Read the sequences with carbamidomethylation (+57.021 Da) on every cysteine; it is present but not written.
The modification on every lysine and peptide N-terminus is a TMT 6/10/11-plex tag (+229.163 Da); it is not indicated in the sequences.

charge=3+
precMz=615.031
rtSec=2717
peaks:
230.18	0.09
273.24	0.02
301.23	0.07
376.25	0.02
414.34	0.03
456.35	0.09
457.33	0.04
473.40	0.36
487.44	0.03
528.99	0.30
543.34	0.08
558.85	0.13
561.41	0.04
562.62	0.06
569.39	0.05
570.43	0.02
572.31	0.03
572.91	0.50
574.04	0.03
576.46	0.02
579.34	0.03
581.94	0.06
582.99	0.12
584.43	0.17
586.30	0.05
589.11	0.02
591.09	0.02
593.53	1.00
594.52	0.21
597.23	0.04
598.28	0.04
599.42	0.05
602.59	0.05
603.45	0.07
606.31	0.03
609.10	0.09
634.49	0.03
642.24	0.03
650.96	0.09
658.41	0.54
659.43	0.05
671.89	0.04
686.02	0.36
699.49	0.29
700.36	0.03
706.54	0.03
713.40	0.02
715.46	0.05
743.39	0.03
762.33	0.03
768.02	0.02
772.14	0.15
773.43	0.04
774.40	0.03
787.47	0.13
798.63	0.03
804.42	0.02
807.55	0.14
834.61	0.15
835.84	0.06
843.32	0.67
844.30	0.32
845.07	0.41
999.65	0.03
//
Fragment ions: a1 at 273.24, b1 at 301.23, y1 at 376.25, b2 at 414.34, y2-NH3 at 456.35, y2-NH3 isotope at 457.33, y2 at 473.40, y5 2+ at 528.99, b3 at 543.34, b6 2+ at 572.91, y3-H2O or y6-H2O 2+ at 584.43, y6 2+ at 593.53, parent-H2O 3+ at 609.10, y7 2+ at 650.96, b4 at 658.41, b4 isotope at 659.43, b8 2+ at 686.02, y4 at 699.49, y4 isotope at 700.36, y8 2+ at 715.46, y9 2+ at 772.14, b5 at 787.47
Call: ALEDEKPEPK
Estimated confidence: confident
PTMs: only the fixed ones; Formula: C74[13C]12H142N15[15N]3O25; Intensity explained: 56%; Cleavages seen: 8 of 9; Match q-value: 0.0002; Taxon: Homo sapiens

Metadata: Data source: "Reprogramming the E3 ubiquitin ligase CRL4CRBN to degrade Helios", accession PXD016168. Sampled organism(s): Homo sapiens. Conditions of this sample: run type: fraction series; strain: Jurkat; material: cells; health: T-cell acute lymphoblastic leukemia cell line; time: 4 hours; tmt channels: vehicle (DMSO) x3, ALV1 1 µM, ALV2 1 µM; fraction: 24. Digestion was done with trypsin. Instrument = Orbitrap Fusion Lumos; fragmentation = CID. Fragment m/z values are accurate only to about 0.5.